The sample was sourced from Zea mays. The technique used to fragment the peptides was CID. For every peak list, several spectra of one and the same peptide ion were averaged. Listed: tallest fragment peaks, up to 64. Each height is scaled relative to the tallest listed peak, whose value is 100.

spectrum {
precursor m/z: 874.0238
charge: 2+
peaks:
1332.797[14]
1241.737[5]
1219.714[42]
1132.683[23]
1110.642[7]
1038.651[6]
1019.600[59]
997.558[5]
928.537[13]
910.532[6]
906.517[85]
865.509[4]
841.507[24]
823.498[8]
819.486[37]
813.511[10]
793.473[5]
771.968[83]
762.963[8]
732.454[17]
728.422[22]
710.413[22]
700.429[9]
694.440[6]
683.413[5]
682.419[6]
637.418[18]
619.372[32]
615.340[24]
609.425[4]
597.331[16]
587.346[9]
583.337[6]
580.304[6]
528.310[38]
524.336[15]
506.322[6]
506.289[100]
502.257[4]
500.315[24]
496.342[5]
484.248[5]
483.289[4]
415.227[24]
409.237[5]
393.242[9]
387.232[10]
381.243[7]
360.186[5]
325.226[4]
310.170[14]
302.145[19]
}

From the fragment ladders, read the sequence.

Precursor m/z 874.0238, charge 2+, neutral mass 1746.033 Da.

The y series goes from the C-terminus, and its starting value is water plus a proton (19.018):
y2 310.170: +291.152 = a gap that fits K + Y (order open)
y3 409.237: +99.067 = V
y4 506.289: +97.052 = P
y5 619.372: +113.083 = L/I
y6 732.454: +113.082 = L/I
y7 819.486: +87.032 = S
y8 906.517: +87.031 = S
y9 1019.600: +113.083 = L/I
y10 1132.683: +113.083 = L/I
y11 1219.714: +87.031 = S
y12 1332.797: +113.083 = L/I
Remaining mass between the last y ion and MH+: 414.24 = an unread stretch

The b series goes from the N-terminus, and its starting value is a proton (1.007):
b? 302.145: +301.138 = an unread stretch
b? 415.227: +113.082 = L/I
b? 528.310: +113.083 = L/I
b? 615.340: +87.030 = S
b? 728.422: +113.082 = L/I
b? 841.507: +113.085 = L/I
b? 928.537: +87.030 = S
b? 1241.737: +313.200 = an unread stretch

Putting the steps together: [301.138 Da]LLSLLSSLLPV[291.152 Da]. This is not a full sequence. Any L could be I.

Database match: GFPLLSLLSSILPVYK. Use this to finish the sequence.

The gap of 301.138 is GFP, calculated 301.143.
The gap of 291.152 is YK, calculated 291.158.
Calculated mass 1746.033 Da; observed 1746.033 Da.

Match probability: 0.99
Peak labels: 302.15 [b3], 310.17 [y2], 360.19 [int. PVY], 387.23 [a4], 409.24 [y3], 415.23 [b4], 500.32 [a5], 506.29 [y4], 524.34 [int. PLLSL], 528.31 [b5], 587.35 [a6], 597.33 [b6-H2O], 615.34 [b6], 619.37 [y5], 637.42 [int. PLLSLL], 700.43 [a7], 710.41 [b7-H2O], 728.42 [b7], 732.45 [y6], 762.96 [y14-H2O²⁺], 771.97 [y14²⁺], 813.51 [a8], 819.49 [y7], 823.50 [b8-H2O], 841.51 [b8], 906.52 [y8], 910.53 [b9-H2O], 928.54 [b9], 997.56 [b10-H2O], 1019.60 [y9], 1110.64 [b11-H2O], 1132.68 [y10], 1219.71 [y11], 1241.74 [b12], 1332.80 [y12]